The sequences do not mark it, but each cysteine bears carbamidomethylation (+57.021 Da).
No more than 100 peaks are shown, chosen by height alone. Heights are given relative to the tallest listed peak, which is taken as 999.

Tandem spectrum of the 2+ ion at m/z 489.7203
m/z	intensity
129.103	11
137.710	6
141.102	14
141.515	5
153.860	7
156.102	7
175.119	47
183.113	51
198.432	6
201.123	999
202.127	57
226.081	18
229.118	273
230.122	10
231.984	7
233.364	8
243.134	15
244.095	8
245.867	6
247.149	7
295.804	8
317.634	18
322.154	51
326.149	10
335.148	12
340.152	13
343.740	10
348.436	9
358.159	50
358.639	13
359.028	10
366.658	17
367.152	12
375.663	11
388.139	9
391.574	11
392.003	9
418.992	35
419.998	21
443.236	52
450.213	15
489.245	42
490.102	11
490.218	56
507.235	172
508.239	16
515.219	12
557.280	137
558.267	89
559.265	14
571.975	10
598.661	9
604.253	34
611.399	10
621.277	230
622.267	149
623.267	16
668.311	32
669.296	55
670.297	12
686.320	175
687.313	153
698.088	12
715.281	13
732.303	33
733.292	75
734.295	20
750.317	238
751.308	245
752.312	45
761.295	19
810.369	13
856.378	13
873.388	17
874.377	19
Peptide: DLENGQM[Oxidation]R - near certain
Elemental formula: C37H63N13O16S | Precursor error: +2.5 ppm | Explained intensity: 67% | Backbone bonds with an ion: 6 of 7 | Protein match: Apoptosis-inducing factor 3 (AIFM3, Q96NN9) | Position in protein: 77-84 | Protein's organism: Homo sapiens | Neutral mass: 977.426 Da
Fragment annotation: a2 201.123; b2 229.118; y6 750.317; y5 621.277; y6-CH4SO 686.320; y4 507.235; y5-CH4SO 557.280; y6-NH3 733.292; a2 M+1 202.127; y4-CH4SO 443.236; y2 322.154; b3 358.159; y1 175.119; y5-NH3 604.253; y6-H2O 732.303; y6-NH3 M+1 734.295; EN-H2O internal 226.081; y6-H2O^2+ 366.658; y4 M+1 508.239; LE internal 243.134; y3 450.213; b3-H2O 340.152; y6-NH3^2+ 367.152; y6^2+ 375.663; b2 M+1 230.122; EN internal 244.095

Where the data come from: The biological source of the sample is Homo sapiens. Proteins were digested with trypsin. Ions fragmented via HCD.